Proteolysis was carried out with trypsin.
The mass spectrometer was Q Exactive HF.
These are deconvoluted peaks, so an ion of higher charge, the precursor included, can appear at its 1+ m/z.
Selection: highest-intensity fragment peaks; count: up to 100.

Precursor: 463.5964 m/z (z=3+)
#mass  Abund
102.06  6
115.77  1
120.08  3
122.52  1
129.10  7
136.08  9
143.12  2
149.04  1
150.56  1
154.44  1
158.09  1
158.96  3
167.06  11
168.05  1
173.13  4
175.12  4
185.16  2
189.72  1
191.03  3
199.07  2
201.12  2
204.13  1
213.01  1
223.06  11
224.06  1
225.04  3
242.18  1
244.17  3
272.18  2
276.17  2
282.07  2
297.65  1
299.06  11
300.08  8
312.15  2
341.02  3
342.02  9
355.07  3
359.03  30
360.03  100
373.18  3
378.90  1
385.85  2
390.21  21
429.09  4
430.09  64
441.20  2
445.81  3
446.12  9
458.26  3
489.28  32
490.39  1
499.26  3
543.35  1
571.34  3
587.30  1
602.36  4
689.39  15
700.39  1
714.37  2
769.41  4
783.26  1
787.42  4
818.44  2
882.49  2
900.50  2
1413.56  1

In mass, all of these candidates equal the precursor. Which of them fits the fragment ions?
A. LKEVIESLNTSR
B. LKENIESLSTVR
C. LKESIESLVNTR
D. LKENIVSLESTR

Candidate C.

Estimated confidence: 99%
Peaks accounted for: y1 at 175.12 | y2 at 276.17 | y3 at 390.21 | y4 at 489.28 | y5 at 602.36 | y6 at 689.39 | y7 at 818.44 | b2 at 242.18 | b4 at 458.26 | b5 at 571.34 | b6 at 700.39 | b7 at 787.42 | b8 at 900.50 | y1-NH3 at 158.09 | y3-NH3 at 373.18 | b7-H2O at 769.41 | b8-H2O at 882.49 | a5 at 543.35 | imm E at 102.06